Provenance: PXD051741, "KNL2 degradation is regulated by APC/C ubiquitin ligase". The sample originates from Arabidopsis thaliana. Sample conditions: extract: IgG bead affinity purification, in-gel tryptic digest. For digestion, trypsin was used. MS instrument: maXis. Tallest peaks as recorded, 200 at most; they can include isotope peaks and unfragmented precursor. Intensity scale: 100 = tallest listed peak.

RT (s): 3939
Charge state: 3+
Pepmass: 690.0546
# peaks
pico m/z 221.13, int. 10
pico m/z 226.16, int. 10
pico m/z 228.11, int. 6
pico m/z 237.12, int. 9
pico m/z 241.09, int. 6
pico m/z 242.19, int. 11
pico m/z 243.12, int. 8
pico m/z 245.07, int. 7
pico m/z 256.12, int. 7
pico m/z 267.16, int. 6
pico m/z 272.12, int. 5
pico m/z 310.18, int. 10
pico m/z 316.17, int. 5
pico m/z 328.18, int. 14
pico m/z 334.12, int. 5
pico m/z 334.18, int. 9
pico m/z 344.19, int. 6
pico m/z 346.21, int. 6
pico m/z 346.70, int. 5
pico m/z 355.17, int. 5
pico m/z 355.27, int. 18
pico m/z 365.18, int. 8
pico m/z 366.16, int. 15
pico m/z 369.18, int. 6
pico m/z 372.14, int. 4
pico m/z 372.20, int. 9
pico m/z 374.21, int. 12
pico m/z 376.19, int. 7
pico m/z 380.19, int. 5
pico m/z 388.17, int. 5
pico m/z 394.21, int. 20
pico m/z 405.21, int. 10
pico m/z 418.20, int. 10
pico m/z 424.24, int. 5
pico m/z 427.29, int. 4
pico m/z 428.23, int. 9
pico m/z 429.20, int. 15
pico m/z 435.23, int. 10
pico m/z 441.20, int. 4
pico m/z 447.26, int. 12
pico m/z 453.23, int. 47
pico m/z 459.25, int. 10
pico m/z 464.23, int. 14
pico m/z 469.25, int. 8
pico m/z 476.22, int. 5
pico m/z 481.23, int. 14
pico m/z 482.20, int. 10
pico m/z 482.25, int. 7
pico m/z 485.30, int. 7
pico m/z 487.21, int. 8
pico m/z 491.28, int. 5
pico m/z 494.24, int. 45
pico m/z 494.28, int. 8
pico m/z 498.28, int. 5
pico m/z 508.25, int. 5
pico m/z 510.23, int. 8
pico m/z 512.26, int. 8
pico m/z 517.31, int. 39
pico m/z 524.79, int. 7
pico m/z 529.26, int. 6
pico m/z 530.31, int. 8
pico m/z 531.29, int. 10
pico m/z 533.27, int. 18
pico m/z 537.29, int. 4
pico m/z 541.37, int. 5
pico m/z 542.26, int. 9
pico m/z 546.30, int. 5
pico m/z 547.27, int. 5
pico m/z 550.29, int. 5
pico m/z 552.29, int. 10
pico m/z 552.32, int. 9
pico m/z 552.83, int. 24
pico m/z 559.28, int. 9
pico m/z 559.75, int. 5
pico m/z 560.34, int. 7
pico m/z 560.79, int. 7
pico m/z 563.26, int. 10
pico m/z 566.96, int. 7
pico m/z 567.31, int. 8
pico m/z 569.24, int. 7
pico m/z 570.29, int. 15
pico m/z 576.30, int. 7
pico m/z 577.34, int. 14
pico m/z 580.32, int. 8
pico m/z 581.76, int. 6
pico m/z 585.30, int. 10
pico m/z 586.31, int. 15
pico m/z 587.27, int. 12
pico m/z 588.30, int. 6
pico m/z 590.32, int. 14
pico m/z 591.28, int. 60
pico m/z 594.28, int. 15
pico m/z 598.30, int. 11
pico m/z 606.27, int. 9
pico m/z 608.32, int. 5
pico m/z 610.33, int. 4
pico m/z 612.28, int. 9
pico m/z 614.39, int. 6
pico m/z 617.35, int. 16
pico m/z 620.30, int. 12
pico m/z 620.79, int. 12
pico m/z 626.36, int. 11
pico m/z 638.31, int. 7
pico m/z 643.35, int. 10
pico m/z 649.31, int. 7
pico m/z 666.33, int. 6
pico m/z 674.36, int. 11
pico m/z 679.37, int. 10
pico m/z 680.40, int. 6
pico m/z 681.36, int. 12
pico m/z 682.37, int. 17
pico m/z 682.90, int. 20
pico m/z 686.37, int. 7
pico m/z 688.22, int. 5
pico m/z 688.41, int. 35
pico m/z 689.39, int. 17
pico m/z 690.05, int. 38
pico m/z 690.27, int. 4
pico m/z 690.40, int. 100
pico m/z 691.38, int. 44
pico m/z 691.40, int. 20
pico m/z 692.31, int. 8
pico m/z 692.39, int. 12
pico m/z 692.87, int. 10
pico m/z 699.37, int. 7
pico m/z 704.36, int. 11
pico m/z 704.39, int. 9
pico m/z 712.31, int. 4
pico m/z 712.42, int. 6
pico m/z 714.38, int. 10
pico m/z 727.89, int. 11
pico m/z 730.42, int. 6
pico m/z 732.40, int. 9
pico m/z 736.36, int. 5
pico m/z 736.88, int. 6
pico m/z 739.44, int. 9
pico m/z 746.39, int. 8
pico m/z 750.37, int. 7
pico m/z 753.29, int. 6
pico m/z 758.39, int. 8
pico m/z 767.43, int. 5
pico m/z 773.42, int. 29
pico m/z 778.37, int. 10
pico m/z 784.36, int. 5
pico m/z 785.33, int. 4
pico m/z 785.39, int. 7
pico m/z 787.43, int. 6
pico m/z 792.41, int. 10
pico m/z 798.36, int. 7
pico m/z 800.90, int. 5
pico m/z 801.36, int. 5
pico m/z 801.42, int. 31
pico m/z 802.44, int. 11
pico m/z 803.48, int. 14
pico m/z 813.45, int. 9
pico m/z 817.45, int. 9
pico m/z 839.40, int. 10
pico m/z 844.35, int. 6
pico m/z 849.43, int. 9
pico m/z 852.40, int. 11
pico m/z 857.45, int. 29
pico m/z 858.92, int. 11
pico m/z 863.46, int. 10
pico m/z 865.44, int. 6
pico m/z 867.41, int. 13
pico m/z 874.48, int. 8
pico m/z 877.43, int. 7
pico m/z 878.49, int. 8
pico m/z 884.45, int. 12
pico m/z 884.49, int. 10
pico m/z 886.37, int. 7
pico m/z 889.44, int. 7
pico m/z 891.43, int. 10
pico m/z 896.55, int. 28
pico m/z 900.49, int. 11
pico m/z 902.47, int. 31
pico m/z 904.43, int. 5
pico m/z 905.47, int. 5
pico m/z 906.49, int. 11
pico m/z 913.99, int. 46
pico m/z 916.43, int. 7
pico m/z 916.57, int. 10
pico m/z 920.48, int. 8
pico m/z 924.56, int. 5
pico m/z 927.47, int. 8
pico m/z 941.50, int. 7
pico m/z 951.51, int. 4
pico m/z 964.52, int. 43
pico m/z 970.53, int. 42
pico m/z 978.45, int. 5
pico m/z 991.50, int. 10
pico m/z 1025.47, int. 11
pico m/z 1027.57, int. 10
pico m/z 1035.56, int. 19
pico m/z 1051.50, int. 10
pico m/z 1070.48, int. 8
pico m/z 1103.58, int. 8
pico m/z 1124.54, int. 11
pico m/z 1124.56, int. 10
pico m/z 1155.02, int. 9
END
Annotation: y5 = 591.28; y6 = 704.36; y7 = 817.45; y8 = 964.52; y9 = 1035.56; y11(2+) = 643.35; y14(2+) = 800.90; y15(2+) = 857.45; y16(2+) = 913.99; y17(2+) = 970.53; b2 = 242.19; b3 = 355.27; b6 = 712.42; b8 = 896.55; b9(2+) = 517.31; b10(2+) = 552.83; b11(2+) = 626.36; b12(2+) = 682.90; b13(2+) = 739.44; y4-18 = 476.22; b11-18(2+) = 617.35; precursor(3+) = 690.05
Possible identities: {"KLILEDALHAFLLPSMEK": 0.99}
Chemical formula: C96H158N22O26S
Calculated mass: 2067.1438 Da
Share of listed intensity explained: 22%
Cleavages seen: 12 of 17
Residues whose order the peaks leave open: E5-D6, P14-K18